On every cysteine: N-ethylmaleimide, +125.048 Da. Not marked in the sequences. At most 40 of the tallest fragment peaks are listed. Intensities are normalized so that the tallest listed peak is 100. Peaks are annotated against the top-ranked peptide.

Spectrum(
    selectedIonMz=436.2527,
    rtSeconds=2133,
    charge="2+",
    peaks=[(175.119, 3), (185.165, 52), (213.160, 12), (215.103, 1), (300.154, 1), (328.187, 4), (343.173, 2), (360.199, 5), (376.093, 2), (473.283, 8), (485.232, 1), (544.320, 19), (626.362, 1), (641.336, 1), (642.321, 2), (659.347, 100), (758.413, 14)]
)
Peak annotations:
175.119,y_1
185.165,a_2
213.160,b_2
215.103,VD internal
300.154,DAL internal
328.187,b_3
343.173,y_3-NH3
360.199,y_3
473.283,y_4
544.320,y_5
641.336,y_6-H2O
642.321,y_6-NH3
659.347,y_6
758.413,y_7
First choice: LVDALNAR
Reliability: 0.99
Could also be: none close
Molecular formula: C37H66N12O12
Calculated mass: 870.4923 Da
Matched intensity: 98%
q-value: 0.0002
Order not fixed by the main ion series: N6-A7

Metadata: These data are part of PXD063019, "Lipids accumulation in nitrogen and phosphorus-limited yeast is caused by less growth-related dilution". Species listed for the study: Yarrowia lipolytica and Rhodotorula toruloides. Sample conditions: strain: IFO0880; material: cells; method: label-free data-dependent acquisition, Orbitrap Fusion Lumos. Cleavage enzyme: trypsin. Fragmentation | HCD.